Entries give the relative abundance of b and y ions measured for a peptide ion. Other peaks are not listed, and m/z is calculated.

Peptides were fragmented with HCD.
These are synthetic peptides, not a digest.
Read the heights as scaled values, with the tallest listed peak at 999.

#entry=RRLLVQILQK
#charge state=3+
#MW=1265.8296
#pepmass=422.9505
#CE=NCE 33
MZ|Relative intensity|Ion
147.113|170|y1
270.192|10|b4^2
275.171|40|y2
319.727|60|b5^2
383.756|999|b6^2
388.255|30|y3
426.294|679|b3
440.298|699|b7^2
496.840|480|b8^2
560.869|180|b9^2
638.446|20|b5
766.505|120|b6
879.589|60|b7
992.673|20|b8

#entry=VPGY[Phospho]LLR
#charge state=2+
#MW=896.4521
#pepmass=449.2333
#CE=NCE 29
MZ|Relative intensity|Ion
175.119|20|y1
197.128|10|b2
399.699|999|y6^2
644.317|20|y4
701.338|180|y5
798.391|140|y6

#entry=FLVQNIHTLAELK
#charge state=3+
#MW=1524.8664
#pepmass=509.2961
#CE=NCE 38
MZ|Relative intensity|Ion
147.113|739|y1
260.197|999|y2
261.160|629|b2
360.228|20|b3
389.239|120|y3
406.237|180|y7^2
460.277|240|y4
462.779|40|y8^2
519.801|100|y9^2
573.361|260|y5
583.830|100|y10^2
602.330|10|b5
633.364|170|y11^2
674.408|500|y6
811.467|719|y7
924.551|160|y8
1038.594|310|y9
1166.653|50|y10

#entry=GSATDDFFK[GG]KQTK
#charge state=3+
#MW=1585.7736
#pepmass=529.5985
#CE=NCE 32
MZ|Relative intensity|Ion
145.061|200|b2
147.113|80|y1
216.098|10|b3
248.160|110|y2
317.146|10|b4
373.730|20|y5^2
376.219|70|y3
447.264|60|y6^2
504.314|160|y4
520.798|250|y7^2
578.311|300|y8^2
635.825|490|y9^2
686.349|999|y10^2
721.867|649|y11^2
746.452|180|y5
765.383|20|y12^2
893.520|160|y6
1040.589|60|y7
1155.616|40|y8
1270.643|40|y9

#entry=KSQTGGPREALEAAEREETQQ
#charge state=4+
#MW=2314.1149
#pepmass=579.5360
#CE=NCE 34
MZ|Relative intensity|Ion
147.076|999|y1
216.134|70|b2
275.135|20|y2
338.177|10|b10^3
344.193|20|b3
376.183|20|y3
445.241|20|b4
471.244|40|b9^2
506.762|210|b10^2
561.292|50|b16^3
563.304|350|b11^2
604.306|60|b17^3
627.826|420|b12^2
647.320|480|b18^3
663.344|390|b13^2
681.003|420|b19^3
698.863|80|b14^2
723.689|280|b20^3
729.681|30|y20^3
763.384|50|b15^2
790.369|30|y6
907.437|50|y16^2
935.948|20|y17^2
970.477|60|b18^2
990.449|40|y8
1021.001|240|b19^2

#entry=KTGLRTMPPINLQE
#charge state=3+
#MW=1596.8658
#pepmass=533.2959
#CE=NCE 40
MZ|Relative intensity|Ion
148.060|629|y1
230.150|30|b2
276.119|90|y2
394.726|619|b7^2
443.252|999|b8^2
491.779|909|b9^2
548.321|390|b10^2
556.357|20|b5
605.342|539|b11^2
656.358|60|y11^2
657.404|30|b6
661.884|70|b12^2
788.445|240|b7
885.497|90|b8
982.550|20|b9
1095.634|100|b10
1209.677|90|b11

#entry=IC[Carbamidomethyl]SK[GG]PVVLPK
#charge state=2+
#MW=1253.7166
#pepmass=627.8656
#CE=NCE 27
MZ|Relative intensity|Ion
147.113|60|y1
244.166|789|y2
274.122|470|b2
357.250|280|y3
361.154|70|b3
456.318|70|y4
491.308|140|y8^2
571.324|709|y9^2
603.292|150|b4
652.439|729|y6
894.577|100|y7
898.482|270|b7
981.609|999|y8
1011.566|400|b8
1141.640|120|y9

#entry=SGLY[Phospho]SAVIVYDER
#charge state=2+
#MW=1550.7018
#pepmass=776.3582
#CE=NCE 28
MZ|Relative intensity|Ion
145.061|10|b2
175.119|160|y1
258.145|230|b3
304.162|400|y2
419.188|160|y3
501.174|420|b4
582.252|500|y4
588.207|60|b5
659.244|230|b6
681.320|799|y5
704.331|100|y11^2
758.312|290|b7
794.404|999|y6
871.396|110|b8
893.473|549|y7
964.510|340|y8
970.465|60|b9
1051.542|539|y9
1294.572|360|y10

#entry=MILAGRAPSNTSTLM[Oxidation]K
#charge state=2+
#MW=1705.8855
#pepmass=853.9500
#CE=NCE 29
MZ|Relative intensity|Ion
147.113|250|y1
245.132|639|b2
294.148|999|y2
358.216|280|b3
407.232|230|y3
508.280|180|y4
556.798|140|b11^2
650.838|110|b13^2
707.380|130|b14^2
713.413|210|b7
731.888|240|y14^2
994.487|200|y9
1011.540|140|b10
1112.588|230|b11
1199.620|180|b12
1300.668|460|b13
1413.752|639|b14
1560.787|170|b15

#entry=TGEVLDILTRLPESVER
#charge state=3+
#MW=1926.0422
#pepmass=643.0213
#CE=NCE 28
MZ|Relative intensity|Ion
159.076|320|b2
175.119|30|y1
288.119|669|b3
358.682|70|y6^2
387.187|260|b4
490.262|40|y4
493.275|60|y8^2
500.271|60|b5
543.799|160|y9^2
549.811|100|b10^2
600.341|280|y10^2
606.353|10|b11^2
615.298|40|b6
619.305|20|y5
656.883|280|y11^2
714.396|719|y12^2
716.357|180|y6
728.383|20|b7
770.938|999|y13^2
820.473|509|y14^2
829.441|20|y7
884.994|200|y15^2
913.505|150|y16^2